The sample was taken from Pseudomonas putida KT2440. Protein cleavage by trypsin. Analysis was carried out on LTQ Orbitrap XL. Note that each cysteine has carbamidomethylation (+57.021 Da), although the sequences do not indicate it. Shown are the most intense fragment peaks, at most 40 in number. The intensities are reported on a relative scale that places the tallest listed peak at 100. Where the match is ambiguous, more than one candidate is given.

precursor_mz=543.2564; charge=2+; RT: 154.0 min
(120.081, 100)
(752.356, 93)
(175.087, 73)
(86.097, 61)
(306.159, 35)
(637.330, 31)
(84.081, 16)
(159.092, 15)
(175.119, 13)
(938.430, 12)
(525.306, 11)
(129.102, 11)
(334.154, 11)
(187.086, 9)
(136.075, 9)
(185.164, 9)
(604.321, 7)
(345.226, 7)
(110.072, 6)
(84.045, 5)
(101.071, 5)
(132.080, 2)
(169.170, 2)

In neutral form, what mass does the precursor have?
It comes to 1084.498 Da, via (m/z − 1.00728) × 2.

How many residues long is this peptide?
It contains 8 residues.

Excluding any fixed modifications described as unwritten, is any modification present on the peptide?
No, there is none to report.

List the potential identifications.
FWDYELGR (very strong, 99%)

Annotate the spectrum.
ion	m/z
y_1	175.12
y_3	345.23
y_5	637.33
y_6	752.36
y_7	938.43
b_2	334.15
a_2	306.16
E-H2O immonium	84.05
L/I immonium	86.10
F immonium	120.08
Y immonium	136.08
W immonium	159.09

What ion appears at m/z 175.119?
It is y_1 at m/z 175.119: the last residue (R), charge 1+.

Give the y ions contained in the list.
y1, y3, y5, y6 and y7.

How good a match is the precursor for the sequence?
With a calculated m/z of 543.2562, the error comes to +0.4 ppm.

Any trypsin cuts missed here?
Missed cleavages: none.